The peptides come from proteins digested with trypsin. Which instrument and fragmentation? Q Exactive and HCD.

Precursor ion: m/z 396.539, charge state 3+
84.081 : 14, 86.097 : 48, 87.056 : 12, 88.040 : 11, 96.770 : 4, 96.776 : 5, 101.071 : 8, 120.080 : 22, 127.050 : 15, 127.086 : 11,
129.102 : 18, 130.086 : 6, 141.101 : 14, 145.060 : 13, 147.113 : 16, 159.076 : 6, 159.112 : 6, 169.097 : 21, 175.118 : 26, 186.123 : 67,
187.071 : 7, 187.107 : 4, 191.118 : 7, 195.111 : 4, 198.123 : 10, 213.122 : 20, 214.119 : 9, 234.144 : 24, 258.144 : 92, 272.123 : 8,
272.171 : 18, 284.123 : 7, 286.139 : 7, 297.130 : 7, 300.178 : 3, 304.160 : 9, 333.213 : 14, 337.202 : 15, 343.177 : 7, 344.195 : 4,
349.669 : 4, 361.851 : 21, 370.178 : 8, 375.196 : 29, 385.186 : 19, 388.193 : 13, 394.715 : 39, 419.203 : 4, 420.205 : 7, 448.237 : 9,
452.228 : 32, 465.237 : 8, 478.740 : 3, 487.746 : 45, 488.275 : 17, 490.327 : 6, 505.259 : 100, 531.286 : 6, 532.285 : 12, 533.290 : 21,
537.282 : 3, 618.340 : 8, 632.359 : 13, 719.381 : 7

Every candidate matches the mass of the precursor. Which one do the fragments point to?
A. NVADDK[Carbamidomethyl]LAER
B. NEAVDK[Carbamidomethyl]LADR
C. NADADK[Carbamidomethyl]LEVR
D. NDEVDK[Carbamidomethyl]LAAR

Option A.

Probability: 0.85
Peak identities: imm. L/I 86.097; a1 87.056; imm. D 88.040; y1 175.118; a2 186.123; b2 214.119; internal VAD 286.139; y2 304.160; y5^2 337.202; y3 375.196; y6^2 394.715; y7^2 452.228; y8-H2O^2 478.740; y8^2 487.746; y4 488.275; y9^2 537.282